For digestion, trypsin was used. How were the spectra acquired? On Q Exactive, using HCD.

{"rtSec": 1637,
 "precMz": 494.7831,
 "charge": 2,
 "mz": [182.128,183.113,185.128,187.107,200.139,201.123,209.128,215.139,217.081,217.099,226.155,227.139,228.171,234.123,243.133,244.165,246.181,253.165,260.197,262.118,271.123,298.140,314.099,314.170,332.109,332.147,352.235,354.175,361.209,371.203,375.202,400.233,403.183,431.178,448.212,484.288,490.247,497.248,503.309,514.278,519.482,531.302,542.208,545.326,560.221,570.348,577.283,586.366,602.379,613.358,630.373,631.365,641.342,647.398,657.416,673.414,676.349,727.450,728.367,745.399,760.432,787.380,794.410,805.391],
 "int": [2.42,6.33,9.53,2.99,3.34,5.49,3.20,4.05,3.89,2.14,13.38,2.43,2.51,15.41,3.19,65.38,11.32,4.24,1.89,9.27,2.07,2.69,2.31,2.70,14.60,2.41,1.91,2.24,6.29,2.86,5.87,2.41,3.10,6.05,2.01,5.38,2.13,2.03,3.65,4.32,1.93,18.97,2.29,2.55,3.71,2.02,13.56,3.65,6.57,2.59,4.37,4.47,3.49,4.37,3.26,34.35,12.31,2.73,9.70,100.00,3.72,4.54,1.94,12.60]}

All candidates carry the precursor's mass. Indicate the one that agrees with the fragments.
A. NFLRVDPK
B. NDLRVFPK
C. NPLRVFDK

Choose A, NFLRVDPK.

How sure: very likely
Marked peaks:
mz,ion
226.16,y2-H2O
227.14,y2-NH3
234.12,a2
244.17,y2
262.12,b2
371.20,int. RVD
375.20,b3
484.29,int. LRVD
503.31,a4
514.28,b4-NH3
531.30,b4
602.38,a5
630.37,b5
727.45,y6
728.37,b6-NH3
745.40,b6
Another precursor seems to contribute: ALEVSEDVK (2+, m/z 495.26): b2 185.13, y2 246.18, b3 314.17, y3 361.21, y4 490.25, y5 577.28, y6 676.35, y7 805.39